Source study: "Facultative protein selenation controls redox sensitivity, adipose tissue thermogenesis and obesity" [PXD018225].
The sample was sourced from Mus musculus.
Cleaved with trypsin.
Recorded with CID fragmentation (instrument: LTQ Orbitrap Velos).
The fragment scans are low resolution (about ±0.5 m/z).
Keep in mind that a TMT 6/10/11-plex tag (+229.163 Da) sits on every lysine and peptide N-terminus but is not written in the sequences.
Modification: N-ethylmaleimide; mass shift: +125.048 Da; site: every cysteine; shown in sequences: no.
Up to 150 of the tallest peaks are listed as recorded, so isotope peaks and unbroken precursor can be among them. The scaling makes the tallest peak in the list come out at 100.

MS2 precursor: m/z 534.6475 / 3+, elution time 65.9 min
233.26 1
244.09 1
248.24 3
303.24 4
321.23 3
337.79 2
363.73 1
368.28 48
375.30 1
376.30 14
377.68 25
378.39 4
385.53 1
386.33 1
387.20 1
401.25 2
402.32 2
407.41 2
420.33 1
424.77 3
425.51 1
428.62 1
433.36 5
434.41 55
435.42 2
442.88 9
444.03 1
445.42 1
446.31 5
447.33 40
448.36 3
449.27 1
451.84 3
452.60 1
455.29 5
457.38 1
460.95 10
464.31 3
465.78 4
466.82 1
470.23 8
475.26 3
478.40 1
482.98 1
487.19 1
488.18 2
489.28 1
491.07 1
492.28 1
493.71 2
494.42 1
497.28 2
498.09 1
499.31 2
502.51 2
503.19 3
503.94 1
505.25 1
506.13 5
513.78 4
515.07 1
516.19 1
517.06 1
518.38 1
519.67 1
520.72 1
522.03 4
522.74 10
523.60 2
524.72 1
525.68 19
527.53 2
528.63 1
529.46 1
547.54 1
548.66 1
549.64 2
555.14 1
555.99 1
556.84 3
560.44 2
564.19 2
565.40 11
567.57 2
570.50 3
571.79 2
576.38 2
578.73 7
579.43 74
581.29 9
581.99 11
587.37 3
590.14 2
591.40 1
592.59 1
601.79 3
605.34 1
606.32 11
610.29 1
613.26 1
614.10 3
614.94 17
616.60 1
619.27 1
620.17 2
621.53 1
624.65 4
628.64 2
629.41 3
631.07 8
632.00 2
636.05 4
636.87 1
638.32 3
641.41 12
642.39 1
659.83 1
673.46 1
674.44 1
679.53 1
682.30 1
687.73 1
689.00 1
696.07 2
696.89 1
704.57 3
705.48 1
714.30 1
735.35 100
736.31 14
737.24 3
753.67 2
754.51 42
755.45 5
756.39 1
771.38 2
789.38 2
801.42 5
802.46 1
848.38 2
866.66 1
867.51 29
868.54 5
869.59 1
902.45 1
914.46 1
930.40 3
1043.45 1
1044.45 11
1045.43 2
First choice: QLVALIPYGDQR - secure, 99%
Modifications: only the fixed ones | Molecular formula: C70[13C]4H121N18[15N]O20 | Monoisotopic mass: 1600.9140 Da | Matched intensity: 39% | Bonds covered: 7 of 11 | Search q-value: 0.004 | Organism: Mus musculus | Residues the ladder does not order: Q1-V3, G9-D10, Q11-R12
Peak assignments:
303.24 → y2
475.26 → y4
638.32 → y5
735.35 → y6
368.28 → y6^2
424.77 → y7^2
570.50 → b3
641.41 → b4
754.51 → b5
867.51 → b6
434.41 → b6^2
642.39 → b4 M+1
736.31 → y6 M+1
755.45 → b5 M+1
868.54 → b6 M+1